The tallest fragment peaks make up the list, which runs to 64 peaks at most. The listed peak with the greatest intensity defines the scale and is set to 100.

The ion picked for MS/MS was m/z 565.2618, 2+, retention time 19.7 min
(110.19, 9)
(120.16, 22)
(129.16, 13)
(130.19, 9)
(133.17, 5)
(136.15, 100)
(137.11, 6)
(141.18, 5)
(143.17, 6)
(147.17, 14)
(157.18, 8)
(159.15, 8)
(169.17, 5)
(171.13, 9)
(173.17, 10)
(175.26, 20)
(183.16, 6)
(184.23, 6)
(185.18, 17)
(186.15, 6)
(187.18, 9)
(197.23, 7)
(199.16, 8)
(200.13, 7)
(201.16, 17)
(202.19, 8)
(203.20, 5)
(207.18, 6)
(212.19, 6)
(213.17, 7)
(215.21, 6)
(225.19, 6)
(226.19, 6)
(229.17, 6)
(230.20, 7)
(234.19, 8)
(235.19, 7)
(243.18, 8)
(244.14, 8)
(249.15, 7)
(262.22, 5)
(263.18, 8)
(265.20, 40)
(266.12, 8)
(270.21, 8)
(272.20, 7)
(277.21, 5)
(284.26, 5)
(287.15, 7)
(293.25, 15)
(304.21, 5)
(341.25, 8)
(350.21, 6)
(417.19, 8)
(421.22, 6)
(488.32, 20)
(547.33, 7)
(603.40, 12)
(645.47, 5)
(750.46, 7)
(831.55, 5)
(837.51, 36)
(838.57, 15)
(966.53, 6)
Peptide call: YESFDAIER
Est. probability: 99%
PTMs: none | Molecular formula: C50H72N12O18 | Theoretical neutral mass: 1128.5088 Da | Precursor error: +0.3 ppm | Explained intensity: 32% | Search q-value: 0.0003 | Organism: Apis mellifera | Order not shown by the fragments: none
Fragment annotation: 175.26 y1+ +R, 304.21 y2+ +E, 417.19 y3+ +I, 488.32 y4+ +A, 603.40 y5+ +D, 750.46 y6+ +F, 837.51 y7+ +S, 966.53 y8+ +E, 293.25 b2+ +YE, 157.18 y1-H2O+, 287.15 y2-NH3+, 265.20 a2+, 120.16 Imm-F, 838.57 y7+ iso1

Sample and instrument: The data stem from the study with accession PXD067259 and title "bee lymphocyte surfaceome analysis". Organism of origin: Apis mellifera. Sample conditions: material: hemocytes; extract: cell-surface tryptic shaving peptides. The proteins had been digested by trypsin. Instrument: Orbitrap Exploris 240; fragmentation: HCD. Fragments were measured at unit resolution, so match them within 0.5 m/z.